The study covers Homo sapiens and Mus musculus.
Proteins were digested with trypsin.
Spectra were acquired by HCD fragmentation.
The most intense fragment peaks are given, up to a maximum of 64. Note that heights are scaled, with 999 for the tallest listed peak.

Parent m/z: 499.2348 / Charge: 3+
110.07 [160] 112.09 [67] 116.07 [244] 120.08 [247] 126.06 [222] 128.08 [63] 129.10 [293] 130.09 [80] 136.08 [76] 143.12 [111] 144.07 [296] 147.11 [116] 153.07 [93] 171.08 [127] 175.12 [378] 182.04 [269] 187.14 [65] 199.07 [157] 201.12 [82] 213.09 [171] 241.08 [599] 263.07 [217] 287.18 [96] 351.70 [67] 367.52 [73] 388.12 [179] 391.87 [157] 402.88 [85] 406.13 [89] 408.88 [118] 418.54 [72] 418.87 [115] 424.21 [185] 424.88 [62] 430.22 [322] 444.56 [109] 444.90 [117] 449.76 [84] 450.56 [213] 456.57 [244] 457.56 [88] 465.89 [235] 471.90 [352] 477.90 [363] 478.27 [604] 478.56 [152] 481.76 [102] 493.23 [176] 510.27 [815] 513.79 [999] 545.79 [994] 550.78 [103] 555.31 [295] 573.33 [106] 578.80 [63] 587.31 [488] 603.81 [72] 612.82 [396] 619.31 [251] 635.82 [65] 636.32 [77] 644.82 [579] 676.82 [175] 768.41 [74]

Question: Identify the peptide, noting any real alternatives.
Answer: (ac)-TDM(ox)AGLM(ox)ERLER (0.99)

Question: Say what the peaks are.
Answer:
y1 175.12
y4 2+ 287.18
y5 2+ 351.70
y7 2+ 481.76
y8 2+ 510.27
y9 2+ 545.79
y10 2+ 619.31
y11 2+ 676.82
b1 144.07
b3 406.13
y7-CH4SO 2+ 449.76
y8-CH4SO 2+ 478.27
y9-CH4SO 2+ 513.79
y10-CH4SO 2+ 587.31
y11-CH4SO 2+ 644.82
b2-H2O 241.08
b3-H2O 388.12
a1 116.07
p-CH4SO 3+ 477.90
p-H2O 3+ 493.23
R-NH3 immonium 112.09